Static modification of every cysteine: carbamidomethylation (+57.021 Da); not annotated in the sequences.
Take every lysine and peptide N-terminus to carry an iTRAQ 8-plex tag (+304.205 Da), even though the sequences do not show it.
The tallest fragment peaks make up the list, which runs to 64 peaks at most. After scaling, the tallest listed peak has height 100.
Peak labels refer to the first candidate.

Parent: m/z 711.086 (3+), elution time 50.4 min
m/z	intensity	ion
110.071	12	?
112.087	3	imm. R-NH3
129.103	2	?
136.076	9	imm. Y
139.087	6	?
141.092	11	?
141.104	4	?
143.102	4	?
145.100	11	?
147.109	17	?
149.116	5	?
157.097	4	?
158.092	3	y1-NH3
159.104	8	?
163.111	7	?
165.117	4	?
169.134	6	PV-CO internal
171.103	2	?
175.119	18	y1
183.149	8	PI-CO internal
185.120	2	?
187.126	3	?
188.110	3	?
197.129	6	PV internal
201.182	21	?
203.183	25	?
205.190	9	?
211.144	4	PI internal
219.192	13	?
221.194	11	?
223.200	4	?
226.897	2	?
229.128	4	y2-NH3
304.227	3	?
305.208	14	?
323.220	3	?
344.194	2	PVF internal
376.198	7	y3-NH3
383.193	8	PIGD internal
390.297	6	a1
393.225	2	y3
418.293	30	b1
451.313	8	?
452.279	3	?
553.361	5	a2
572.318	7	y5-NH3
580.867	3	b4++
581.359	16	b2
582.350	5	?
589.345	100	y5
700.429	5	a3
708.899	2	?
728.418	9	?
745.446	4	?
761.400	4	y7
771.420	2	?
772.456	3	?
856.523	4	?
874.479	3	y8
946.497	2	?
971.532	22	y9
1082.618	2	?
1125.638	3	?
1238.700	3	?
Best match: LYFKPIGDPVFAR
Probability: 99%
Formula: C89[13C]14H159N23[15N]2O23
Share of listed intensity explained: 52%
Bond coverage: 8 of 12
Precursor neutral mass: 2130.236 Da

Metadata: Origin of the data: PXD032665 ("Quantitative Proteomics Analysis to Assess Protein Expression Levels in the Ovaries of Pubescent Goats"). The sample analysed here came from Capra hircus. Conditions of this sample: strain: Anhui white goat; material: ovary; itraq mix: prepubertal and pubertal ovaries. The enzyme used for digestion was trypsin. Run on Q Exactive HF.